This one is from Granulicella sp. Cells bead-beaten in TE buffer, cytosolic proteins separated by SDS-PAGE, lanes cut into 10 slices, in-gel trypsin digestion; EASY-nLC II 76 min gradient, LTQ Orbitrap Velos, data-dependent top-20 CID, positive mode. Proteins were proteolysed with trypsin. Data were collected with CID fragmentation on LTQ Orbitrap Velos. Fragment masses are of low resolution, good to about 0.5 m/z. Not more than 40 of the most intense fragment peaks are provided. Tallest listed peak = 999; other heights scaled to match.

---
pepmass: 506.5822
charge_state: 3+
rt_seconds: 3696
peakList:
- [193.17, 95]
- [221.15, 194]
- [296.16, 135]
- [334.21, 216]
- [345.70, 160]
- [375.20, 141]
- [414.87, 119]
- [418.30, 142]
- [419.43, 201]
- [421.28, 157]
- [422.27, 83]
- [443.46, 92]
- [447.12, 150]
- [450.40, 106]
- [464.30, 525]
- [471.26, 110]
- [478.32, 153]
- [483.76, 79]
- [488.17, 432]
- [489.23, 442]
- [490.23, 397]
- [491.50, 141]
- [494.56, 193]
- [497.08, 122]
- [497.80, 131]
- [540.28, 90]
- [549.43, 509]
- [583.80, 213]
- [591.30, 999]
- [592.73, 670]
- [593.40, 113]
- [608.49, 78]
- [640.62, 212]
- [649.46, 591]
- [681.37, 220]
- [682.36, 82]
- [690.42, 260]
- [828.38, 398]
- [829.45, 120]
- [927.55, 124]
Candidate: GYLSPYFVTDAER
Match probability: 0.99
Competing matches: -
Modifications: none; Precursor mass error: +3.3 ppm; Matched intensity: 70%; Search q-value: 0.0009; Residues the ladder does not order: G1-Y2, P5-Y6, A11-R13
Interpreted peaks: y3 (375.20), y4 (490.23), y5 (591.30), y5 2+ (296.16), y6 (690.42), y6 2+ (345.70), y7 2+ (419.43), y9 2+ (549.43), y10 2+ (592.73), y11 2+ (649.46), b2 (221.15), b3 (334.21), b4 (421.28), b6 (681.37), b7 (828.38), b7 2+ (414.87), b8 (927.55), b8 2+ (464.30), y9-H2O 2+ (540.28), y10-H2O 2+ (583.80), a2 (193.17), b6 13C (682.36), b7 13C (829.45)